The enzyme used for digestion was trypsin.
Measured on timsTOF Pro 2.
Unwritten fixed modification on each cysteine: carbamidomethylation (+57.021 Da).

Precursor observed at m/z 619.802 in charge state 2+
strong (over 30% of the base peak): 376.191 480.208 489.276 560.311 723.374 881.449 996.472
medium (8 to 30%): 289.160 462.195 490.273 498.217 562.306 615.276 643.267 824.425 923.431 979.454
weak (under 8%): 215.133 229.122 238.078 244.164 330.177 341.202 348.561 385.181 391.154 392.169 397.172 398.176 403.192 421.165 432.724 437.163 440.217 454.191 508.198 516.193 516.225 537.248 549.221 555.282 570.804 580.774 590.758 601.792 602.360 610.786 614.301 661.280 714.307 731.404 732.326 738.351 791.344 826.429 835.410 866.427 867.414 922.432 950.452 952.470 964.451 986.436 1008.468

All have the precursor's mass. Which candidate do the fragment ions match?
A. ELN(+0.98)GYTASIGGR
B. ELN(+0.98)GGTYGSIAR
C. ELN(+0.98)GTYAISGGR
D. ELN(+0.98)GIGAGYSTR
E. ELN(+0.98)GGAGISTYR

Candidate C. Totals of matched b and y ions: 8 for A, 4 for B, 11 for C, 4 for D and 4 for E.

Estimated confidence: confident
What each peak is:
y3+	289.160
y4+	376.191
b4-H2O+	397.172
N(+0.98)GTY internal	437.163
y5+	489.276
b5-H2O+	498.217
b5+	516.225
y11++	555.282
y6+	560.311
b6-H2O+	661.280
y7+	723.374
b7-H2O+	732.326
y8+	824.425
y9+	881.449
b9+	950.452
y10-NH3+	979.454
y10+	996.472